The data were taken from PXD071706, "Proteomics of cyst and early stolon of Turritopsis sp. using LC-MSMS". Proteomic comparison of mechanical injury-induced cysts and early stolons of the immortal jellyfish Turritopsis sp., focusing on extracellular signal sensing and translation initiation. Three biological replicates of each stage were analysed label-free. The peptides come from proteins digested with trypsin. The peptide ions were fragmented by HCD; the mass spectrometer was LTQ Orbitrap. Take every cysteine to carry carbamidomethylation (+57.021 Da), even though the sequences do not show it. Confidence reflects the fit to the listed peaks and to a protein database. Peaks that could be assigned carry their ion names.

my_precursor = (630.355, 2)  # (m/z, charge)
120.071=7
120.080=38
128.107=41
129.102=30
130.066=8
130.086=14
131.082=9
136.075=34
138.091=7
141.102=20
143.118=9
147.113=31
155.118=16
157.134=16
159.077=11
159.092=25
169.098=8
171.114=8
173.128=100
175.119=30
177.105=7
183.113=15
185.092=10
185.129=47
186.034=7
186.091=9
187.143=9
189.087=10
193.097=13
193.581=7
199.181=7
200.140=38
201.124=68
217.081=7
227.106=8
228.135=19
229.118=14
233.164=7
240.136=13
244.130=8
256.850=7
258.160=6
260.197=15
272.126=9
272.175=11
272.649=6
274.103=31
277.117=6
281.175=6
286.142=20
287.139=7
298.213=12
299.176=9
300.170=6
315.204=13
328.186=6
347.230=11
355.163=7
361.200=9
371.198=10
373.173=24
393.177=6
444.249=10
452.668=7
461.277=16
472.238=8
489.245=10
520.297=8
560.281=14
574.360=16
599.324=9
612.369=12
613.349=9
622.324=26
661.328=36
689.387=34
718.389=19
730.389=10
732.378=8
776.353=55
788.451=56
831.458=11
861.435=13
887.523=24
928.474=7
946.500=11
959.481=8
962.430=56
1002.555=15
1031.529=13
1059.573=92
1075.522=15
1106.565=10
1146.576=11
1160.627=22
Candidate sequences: none found